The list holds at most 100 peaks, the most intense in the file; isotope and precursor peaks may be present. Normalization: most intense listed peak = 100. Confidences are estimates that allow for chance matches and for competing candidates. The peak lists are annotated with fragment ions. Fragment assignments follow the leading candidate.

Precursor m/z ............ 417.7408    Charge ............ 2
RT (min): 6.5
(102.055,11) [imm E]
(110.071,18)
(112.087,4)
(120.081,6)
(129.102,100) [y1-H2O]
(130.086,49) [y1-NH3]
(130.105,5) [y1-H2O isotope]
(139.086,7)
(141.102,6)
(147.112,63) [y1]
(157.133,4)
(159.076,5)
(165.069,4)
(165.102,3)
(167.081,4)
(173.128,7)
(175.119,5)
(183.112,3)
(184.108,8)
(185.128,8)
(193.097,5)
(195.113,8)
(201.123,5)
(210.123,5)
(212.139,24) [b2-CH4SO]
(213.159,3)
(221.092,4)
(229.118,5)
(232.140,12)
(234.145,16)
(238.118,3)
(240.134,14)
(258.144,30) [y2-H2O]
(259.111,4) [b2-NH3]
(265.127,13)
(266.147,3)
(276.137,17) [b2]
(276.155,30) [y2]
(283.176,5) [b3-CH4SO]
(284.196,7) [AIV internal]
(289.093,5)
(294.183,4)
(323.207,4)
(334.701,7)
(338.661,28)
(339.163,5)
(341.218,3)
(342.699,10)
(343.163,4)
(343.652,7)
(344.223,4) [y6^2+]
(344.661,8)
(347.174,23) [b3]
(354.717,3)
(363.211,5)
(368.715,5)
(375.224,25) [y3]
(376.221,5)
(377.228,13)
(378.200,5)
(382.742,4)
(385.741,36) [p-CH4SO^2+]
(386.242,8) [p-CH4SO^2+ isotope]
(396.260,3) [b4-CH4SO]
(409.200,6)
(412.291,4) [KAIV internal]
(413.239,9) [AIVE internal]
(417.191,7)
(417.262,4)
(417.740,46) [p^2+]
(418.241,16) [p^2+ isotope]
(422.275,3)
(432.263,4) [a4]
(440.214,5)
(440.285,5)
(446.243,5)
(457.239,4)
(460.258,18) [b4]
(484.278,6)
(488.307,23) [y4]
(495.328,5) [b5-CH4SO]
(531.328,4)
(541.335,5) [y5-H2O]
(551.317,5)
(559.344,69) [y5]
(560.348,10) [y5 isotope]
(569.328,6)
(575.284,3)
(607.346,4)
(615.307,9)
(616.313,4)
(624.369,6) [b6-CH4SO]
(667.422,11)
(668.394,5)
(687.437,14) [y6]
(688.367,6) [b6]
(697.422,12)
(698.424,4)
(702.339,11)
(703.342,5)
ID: M[+15.9949]KAIVEK
Posterior probability: 0.99
Mods: oxidation on M1; Molecular formula: C36H67N9O11S; Calculated monoisotopic mass: 833.4681 Da; Error: -1.2 ppm; Matched intensity: 61%; Organism: Homo sapiens; Precursor neutral mass: 833.467 Da; Order taken from the database: none

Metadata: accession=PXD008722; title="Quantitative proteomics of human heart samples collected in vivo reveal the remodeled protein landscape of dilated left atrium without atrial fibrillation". Taxon: Homo sapiens. Recorded for this sample: material: right atrium biopsy; clinical group: mitral valve regurgitation; fraction: 12. The peptides result from digestion with trypsin. Fragmentation by HCD; spectra measured on Q Exactive.